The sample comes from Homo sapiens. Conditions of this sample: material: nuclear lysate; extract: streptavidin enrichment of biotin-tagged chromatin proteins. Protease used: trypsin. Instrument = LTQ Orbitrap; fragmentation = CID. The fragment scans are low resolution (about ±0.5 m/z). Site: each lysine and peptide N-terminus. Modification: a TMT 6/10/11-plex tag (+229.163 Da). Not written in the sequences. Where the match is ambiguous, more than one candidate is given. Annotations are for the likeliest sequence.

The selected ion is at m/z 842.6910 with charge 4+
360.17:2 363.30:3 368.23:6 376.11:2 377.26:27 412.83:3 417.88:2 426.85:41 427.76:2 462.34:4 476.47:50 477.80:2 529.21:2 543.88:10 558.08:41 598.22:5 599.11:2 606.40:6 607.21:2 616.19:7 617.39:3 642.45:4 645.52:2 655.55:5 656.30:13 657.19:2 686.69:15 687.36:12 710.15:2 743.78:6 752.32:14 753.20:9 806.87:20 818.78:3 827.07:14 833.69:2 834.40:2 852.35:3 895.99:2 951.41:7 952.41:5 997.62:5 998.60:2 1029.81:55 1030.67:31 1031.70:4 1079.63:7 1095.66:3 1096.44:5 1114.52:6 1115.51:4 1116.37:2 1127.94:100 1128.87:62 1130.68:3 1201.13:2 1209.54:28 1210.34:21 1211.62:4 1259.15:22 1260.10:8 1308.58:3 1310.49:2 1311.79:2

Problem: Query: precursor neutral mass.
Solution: Multiplying (m/z − 1.00728) by 4 gives a neutral mass of 3366.735 Da.

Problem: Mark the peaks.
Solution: 1029.81 y15++, 686.69 y15+++, 1127.94 y17++ +PV, 752.32 y17+++, 1209.54 y18++ +Y, 1259.15 y19++ +V, 529.21 b3 +NNA, 616.19 b4 +S, 377.26 b5++ +H, 852.35 b6 +V, 426.85 b6++, 951.41 b7 +V, 476.47 b7++, 1114.52 b8 +Y, 558.08 b8++, 1211.62 b9 +P, 606.40 b9++, 656.30 b10++ +V, 598.22 b4-H2O, 1096.44 b8-H2O, 599.11 b4-H2O iso1, 1115.51 b8 iso1

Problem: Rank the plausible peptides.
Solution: NNASHVVYPVPGNLEEEEWVRPVM(ox)K (98%)

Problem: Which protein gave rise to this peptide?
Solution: SWI/SNF complex subunit SMARCC2 (SMARCC2, Q8TAQ2), residues 172 to 196.

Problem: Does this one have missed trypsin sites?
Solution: Count: 0.